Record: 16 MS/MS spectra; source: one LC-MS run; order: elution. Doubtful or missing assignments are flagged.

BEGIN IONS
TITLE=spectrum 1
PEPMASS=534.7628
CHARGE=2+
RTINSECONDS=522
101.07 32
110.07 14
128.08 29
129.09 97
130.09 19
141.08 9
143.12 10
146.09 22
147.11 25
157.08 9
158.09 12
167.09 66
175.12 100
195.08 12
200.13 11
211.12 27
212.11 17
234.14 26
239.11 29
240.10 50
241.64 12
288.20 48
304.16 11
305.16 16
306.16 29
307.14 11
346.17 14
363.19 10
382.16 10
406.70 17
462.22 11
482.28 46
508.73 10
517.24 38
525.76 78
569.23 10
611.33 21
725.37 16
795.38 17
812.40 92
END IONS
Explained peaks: y1 +R at 175.12, y2 +L at 288.20, y3 +H(cam) at 482.28, y4 +E at 611.33, y5 +N at 725.37, y5^2+ at 363.19, y6 +S at 812.40, y6^2+ at 406.70, y1-NH3 at 158.09, y6-NH3 at 795.38, y7-NH3^2+ at 462.22, b2-H2O at 239.11, b2-NH3 at 240.10, b5-H2O at 569.23, b6-H2O^2+ at 382.16, a1 at 101.07, precursor-H2O^2+ at 525.76, Imm-H at 110.07
ID: QQSNEH(cam)LR
Conf.: 75%

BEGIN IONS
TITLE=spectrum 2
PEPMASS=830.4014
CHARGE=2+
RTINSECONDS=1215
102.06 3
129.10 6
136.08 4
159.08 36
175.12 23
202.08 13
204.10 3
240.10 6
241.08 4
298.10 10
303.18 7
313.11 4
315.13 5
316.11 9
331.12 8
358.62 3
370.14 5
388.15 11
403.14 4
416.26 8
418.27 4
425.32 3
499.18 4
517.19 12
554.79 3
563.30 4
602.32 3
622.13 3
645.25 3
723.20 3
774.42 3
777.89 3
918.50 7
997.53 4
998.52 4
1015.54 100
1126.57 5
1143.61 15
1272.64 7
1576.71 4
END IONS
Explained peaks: y1 +R at 175.12, y2 +Q at 303.18, y3 +L at 416.26, y9 at 918.50, y10 +P at 1015.54, y11 +Q at 1143.61, b2 +NS at 202.08, b3 +E(cam) at 388.15, b4 +E at 517.19, b5 +Q at 645.25, y10-H2O at 997.53, y10-NH3 at 998.52, y11-NH3 at 1126.57, y11-H2O^2+ at 563.30, b3-H2O at 370.14, b4-H2O at 499.18, GT internal at 159.08, E(cam)E-H2O internal at 298.10, E(cam)E internal at 316.11, SE(cam)E internal at 403.14, Imm-E at 102.06
ID: NSE(cam)EQPSGGTTVLQR
Conf.: 65%
Runners-up: (cam)-NSEEQPSGGTTVLQR (5%)

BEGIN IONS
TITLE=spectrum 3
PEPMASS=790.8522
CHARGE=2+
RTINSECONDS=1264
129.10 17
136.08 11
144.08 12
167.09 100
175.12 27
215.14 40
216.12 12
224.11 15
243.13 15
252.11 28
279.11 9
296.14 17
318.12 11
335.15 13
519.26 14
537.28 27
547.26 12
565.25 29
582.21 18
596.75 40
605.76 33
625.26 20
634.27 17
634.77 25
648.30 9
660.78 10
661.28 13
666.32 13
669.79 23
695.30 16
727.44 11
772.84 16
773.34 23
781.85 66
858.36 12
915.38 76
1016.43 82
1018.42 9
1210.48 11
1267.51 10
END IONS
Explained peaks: y1 +R at 175.12, y2 +C(cam) at 335.15, y4 +SC(cam) at 582.21, y5 +L at 695.30, y6 +Y at 858.36, y7 +G at 915.38, y8 +T at 1016.43, y9^2+ +H(cam) at 605.76, y10 +G at 1267.51, y10^2+ at 634.27, y11^2+ +A at 669.79, b2 +EL at 243.13, b6 at 666.32, y2-NH3 at 318.12, y9-H2O^2+ at 596.75, y10-H2O^2+ at 625.26, y11-H2O^2+ at 660.78, y11-NH3^2+ at 661.28, b5-H2O at 547.26, b6-H2O at 648.30, a2 at 215.14, precursor-H2O^2+ at 781.85, GH(cam)-CO internal at 224.11, GH(cam) internal at 252.11, Imm-Y at 136.08, y10^2+ isotope at 634.77
ID: ELAGH(cam)TGYLSC(cam)C(cam)R
Conf.: 90%
Intensity explained: 68%
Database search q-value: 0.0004
Protein match: Guanine nucleotide-binding protein G(I)/G(S)/G(T) subunit beta-1 (GNB1, P62873)
Residues: 138-150
Residues whose order the peaks leave open: E1-L2, S10-C11

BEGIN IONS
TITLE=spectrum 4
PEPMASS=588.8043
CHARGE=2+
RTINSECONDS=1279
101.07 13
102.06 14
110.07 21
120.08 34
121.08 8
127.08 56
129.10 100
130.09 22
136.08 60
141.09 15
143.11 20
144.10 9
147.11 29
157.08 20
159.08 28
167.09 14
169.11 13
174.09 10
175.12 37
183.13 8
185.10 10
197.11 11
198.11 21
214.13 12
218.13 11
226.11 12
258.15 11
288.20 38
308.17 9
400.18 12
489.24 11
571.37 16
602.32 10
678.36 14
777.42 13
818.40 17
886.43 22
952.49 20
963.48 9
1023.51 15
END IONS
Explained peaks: y1 +K at 147.11, y6 at 678.36, y7 +V at 777.42, b3 +(cam)-VNE at 400.18, a1 at 129.10, Imm-Q at 101.07, Imm-E at 102.06, Imm-F at 120.08
ID: (cam)-VNEVNQFAAK
Conf.: 20%
Runners-up: VNE(cam)VNQFAAK (20%)

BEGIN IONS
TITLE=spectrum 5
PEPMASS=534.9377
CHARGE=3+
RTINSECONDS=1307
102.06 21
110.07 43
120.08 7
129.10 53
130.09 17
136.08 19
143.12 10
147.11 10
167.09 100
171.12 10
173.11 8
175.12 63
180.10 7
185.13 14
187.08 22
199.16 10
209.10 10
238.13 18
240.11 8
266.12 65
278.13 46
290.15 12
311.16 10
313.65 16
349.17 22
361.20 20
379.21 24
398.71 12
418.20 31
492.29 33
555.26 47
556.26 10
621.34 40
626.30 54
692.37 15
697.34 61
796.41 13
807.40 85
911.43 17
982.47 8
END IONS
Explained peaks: y1 +R at 175.12, y2 +D at 290.15, y3 +Q at 418.20, y4 +H at 555.26, y4^2+ at 278.13, y5 +A at 626.30, y5^2+ at 313.65, y6 +A at 697.34, y6^2+ at 349.17, y7 +V at 796.41, y7^2+ at 398.71, y8 +D at 911.43, y9 +A at 982.47, y10^2+ +E at 556.26, b2 +H(cam)A at 266.12, b3 +L at 379.21, b4 +L at 492.29, b5 +E at 621.34, b6 +A at 692.37, b7 +D at 807.40, b3-H2O at 361.20, a1 at 167.09, a2 at 238.13, AL internal at 185.13, AH internal at 209.10, Imm-E at 102.06, Imm-H at 110.07
ID: H(cam)ALLEADVAAHQDR
Conf.: 60%
Runners-up: (cam)-HALLEADVAAHQDR (10%)

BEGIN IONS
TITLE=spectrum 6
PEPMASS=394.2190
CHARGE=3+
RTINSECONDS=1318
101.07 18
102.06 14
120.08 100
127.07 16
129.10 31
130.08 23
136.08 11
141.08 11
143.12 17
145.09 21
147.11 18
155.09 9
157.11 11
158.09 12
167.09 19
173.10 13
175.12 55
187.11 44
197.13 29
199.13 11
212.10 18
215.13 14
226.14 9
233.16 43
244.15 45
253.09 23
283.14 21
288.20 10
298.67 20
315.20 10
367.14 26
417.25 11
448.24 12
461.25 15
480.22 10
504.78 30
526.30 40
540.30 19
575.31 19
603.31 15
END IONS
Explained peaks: y1 +R at 175.12, y2 +L at 288.20, y4^2+ +H(cam)N at 298.67, y8^2+ at 526.30, y1-NH3 at 158.09, y7-NH3^2+ at 461.25, Imm-Q at 101.07
ID: ELQTLH(cam)NLR
Conf.: 60%

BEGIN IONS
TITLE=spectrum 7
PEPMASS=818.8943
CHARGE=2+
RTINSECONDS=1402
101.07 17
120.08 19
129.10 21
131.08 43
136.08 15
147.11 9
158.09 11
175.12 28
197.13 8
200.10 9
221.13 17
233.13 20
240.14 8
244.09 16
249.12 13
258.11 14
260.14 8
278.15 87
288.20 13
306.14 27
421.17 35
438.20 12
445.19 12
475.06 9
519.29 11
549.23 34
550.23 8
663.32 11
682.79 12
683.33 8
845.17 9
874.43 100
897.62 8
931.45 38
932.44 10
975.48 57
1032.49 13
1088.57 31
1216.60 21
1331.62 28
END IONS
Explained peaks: y1 +R at 175.12, y4 +SKE at 519.29, y7 +PEE at 874.43, y8 +T at 975.48, y9 +L at 1088.57, b2 +(cam)-TF at 306.14, b3 +D at 421.17, b4 +Q at 549.23, y1-NH3 at 158.09, a1 at 131.08, a2 at 278.15, DQ internal at 244.09, Imm-Q at 101.07, Imm-F at 120.08
ID: (cam)-TFDQLTPEESKER
Conf.: 60%
Runners-up: TFD(cam)QLTPEESKER (10%)

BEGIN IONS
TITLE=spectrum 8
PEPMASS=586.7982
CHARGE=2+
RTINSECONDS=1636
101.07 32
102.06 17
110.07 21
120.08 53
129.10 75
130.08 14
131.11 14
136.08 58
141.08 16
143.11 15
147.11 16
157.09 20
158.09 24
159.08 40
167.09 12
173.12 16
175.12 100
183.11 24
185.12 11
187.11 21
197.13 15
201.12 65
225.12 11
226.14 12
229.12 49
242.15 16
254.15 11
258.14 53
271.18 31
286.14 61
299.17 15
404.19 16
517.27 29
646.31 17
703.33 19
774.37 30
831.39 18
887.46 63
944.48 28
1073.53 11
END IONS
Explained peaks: y1 +R at 175.12, y3 +ND at 404.19, y4 +L at 517.27, y5 +E at 646.31, y6 +Q at 774.37, y7 +L at 887.46, y8 +E(cam) at 1073.53, b2 +VE(cam) at 286.14, y1-NH3 at 158.09, a2 at 258.14, Imm-E at 102.06
ID: VE(cam)LQELNDR
Conf.: 60%
Runners-up: (cam)-VELQELNDR (10%)

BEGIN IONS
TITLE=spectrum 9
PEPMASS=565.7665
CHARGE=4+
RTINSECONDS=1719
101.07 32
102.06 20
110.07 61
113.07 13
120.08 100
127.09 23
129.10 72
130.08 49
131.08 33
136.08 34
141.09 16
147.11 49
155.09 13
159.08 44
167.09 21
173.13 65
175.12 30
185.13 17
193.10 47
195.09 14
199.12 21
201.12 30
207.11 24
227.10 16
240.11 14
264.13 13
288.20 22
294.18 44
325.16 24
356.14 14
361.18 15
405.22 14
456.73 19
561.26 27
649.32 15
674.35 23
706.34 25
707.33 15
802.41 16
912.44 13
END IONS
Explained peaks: y1 +K at 147.11, y2 +F at 294.18, y5 +PEE at 649.32, y5^2+ at 325.16, y6 +G at 706.34, y3-H2O at 405.22, y7-NH3 at 802.41, a1 at 101.07, precursor-H2O^4+ at 561.26, PEE internal at 356.14, Imm-H at 110.07, Imm-F at 120.08
ID: (cam)-ASFNHFDKDHGGALGPEEFK
Conf.: 20%
Runners-up: ASFNHFDKDH(cam)GGALGPEEFK (5%); ASFNH(cam)FDKDHGGALGPEEFK (5%)

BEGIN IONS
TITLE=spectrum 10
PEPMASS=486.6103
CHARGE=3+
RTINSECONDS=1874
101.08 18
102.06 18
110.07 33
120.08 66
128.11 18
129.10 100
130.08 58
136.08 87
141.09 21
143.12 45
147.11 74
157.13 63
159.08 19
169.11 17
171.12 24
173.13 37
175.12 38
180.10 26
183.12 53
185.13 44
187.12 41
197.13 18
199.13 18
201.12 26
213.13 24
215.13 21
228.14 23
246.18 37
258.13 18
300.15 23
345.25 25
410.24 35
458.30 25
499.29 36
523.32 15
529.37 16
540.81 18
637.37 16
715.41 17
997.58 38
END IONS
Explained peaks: y1 +R at 175.12, y6 at 715.41, y8 +PK(cam) at 997.58, y8^2+ at 499.29, b2 +VT at 201.12, y2-H2O at 228.14
ID: VTIM(ox)PK(cam)DIQLAR
Conf.: 35%

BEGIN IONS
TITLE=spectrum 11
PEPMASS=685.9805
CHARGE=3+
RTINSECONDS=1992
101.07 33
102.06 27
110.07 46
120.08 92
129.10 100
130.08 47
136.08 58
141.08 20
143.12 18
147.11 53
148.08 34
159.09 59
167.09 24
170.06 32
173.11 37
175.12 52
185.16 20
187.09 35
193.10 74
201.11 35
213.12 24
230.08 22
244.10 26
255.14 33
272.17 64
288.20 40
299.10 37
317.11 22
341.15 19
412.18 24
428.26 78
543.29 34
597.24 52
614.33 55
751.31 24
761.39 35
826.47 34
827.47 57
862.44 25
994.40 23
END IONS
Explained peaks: y1 +R at 175.12, y2 +P at 272.17, y4 +GV at 428.26, y5 +D at 543.29, y6 +A at 614.33, y7 +F at 761.39, y8 +T at 862.44, b4 at 597.24, b6 +PG at 751.31, b9 +ADG at 994.40, y2-NH3 at 255.14, PGAD internal at 341.15, Imm-E at 102.06, Imm-H at 110.07, Imm-F at 120.08
ID: (cam)-HLC(cam)EPGADGAETFADGVPR
Conf.: 55%
Runners-up: H(cam)LC(cam)EPGADGAETFADGVPR (15%)

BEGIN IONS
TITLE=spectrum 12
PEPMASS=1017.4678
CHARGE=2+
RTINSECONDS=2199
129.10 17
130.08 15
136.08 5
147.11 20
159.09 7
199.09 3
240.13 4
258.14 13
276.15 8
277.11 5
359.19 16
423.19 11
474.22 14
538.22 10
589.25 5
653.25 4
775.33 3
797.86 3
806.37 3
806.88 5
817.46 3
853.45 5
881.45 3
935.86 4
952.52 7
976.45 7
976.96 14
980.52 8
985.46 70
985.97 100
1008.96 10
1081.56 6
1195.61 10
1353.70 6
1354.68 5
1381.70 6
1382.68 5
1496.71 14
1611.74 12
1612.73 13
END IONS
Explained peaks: y1 +K at 147.11, y2 +E at 276.15, y3 +M(ox) at 423.19, y4 +D at 538.22, y5 +D at 653.25, b8 at 980.52, b9 +T at 1081.56, b10 +N at 1195.61, b11 +W at 1381.70, b12 +D at 1496.71, b13 +D at 1611.74, b13^2+ at 806.37, y1-H2O at 129.10, y2-H2O at 258.14, y3-CH4SO at 359.19, y4-CH4SO at 474.22, y5-CH4SO at 589.25, y6-CH4SO at 775.33, b13-NH3^2+ at 797.86, a8 at 952.52, a11 at 1353.70, precursor-CH4SO^2+ at 985.46, precursor-NH3^2+ at 1008.96, Imm-Y at 136.08, Imm-W at 159.09, precursor-CH4SO^2+ isotope at 985.97, b13 isotope at 1612.73
ID: (cam)-YPIEHGIITNWDDM(ox)EK
Conf.: 50%
Runners-up: YPIEH(cam)GIITNWDDM(ox)EK (20%)

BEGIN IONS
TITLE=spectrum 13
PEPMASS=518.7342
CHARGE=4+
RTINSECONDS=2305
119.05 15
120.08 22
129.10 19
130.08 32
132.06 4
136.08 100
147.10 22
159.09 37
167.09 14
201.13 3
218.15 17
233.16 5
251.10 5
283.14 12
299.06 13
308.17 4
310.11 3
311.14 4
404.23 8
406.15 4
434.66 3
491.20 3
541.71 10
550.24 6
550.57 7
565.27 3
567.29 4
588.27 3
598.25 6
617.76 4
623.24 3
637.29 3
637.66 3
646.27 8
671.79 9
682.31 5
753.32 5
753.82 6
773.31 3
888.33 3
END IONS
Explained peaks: y2 +AK at 218.15, y3 +W at 404.23, y4 +Y at 567.29, y5 +D at 682.31, y13^3+ at 550.24, b2 +YF at 311.14, b9^2+ at 617.76, b10^2+ +G at 646.27, b12^2+ +VD at 753.32, a2 at 283.14, LH(cam) internal at 308.17, H(cam)D internal at 310.11, Imm-F at 120.08, Imm-Y at 136.08, Imm-W at 159.09, y13^3+ isotope at 550.57, b12^2+ isotope at 753.82
ID: YFLH(cam)DDRDDGVDYWAK
Conf.: 45%
Runners-up: YFLHDDRD(cam)DGVDYWAK (5%); YFLHDDRDD(cam)GVDYWAK (5%); YFLHDD(cam)RDDGVDYWAK (5%)

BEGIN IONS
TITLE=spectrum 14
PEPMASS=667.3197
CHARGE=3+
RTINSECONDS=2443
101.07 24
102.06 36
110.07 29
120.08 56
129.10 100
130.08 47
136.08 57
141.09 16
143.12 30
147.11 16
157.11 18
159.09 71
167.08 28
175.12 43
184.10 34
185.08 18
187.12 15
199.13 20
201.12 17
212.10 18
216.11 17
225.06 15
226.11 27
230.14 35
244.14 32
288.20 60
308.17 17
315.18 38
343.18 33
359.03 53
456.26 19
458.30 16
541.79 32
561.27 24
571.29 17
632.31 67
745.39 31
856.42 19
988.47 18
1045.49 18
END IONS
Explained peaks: y1 +R at 175.12, y5 at 561.27, y6 +A at 632.31, y7 +I at 745.39, y9 +NE at 988.47, b2 +(cam)-VW at 343.18, b3 +L at 456.26, b4 +D at 571.29, y2-H2O at 244.14, y8-H2O at 856.42, a1 at 129.10, a2 at 315.18, Imm-E at 102.06, Imm-W at 159.09
ID: (cam)-VWLDPNETNEIANANSR
Conf.: 70%

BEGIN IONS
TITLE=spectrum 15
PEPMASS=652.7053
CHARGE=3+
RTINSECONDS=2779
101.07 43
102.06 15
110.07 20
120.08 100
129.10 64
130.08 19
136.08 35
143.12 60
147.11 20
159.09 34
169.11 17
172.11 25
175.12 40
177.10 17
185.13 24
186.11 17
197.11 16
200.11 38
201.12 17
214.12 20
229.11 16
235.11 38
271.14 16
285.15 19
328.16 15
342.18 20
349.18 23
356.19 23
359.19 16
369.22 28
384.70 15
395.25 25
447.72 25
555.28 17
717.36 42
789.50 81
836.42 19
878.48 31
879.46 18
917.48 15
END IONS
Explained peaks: none
ID: unassigned

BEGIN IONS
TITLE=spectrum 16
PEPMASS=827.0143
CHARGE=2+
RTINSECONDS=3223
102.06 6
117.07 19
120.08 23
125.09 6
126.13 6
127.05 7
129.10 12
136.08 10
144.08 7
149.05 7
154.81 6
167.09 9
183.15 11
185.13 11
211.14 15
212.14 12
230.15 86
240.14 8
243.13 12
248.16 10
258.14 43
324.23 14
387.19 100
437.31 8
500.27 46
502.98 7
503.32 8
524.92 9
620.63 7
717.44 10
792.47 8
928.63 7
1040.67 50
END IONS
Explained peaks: y2 +TK at 248.16, y5 +ALA at 503.32, y7 +LT at 717.44, y10 +PII at 1040.67, b2 +(cam)-SL at 258.14, b3 +E at 387.19, b4 +L at 500.27, y1-H2O at 129.10, b2-H2O at 240.14, a1 at 117.07, a2 at 230.15, LP-CO internal at 183.15, AL internal at 185.13, LP internal at 211.14, LE internal at 243.13, LLP internal at 324.23, LLPI internal at 437.31, Imm-E at 102.06
ID: (cam)-SLELLPIILTALATK
Conf.: 75%

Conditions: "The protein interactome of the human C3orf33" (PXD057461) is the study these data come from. Source species: Homo sapiens. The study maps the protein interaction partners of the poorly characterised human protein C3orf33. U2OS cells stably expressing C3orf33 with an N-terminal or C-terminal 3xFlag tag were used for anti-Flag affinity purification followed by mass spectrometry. Sample details: strain: U2OS; material: cells; genotype: stable expression of 3xFlag-tagged C3orf33; treatment: anti-Flag affinity purification; medium: DMEM high glucose with 10% FBS; extract: anti-Flag bead eluate (3xFlag peptide competition). Digestion was done with trypsin. Run on Q Exactive.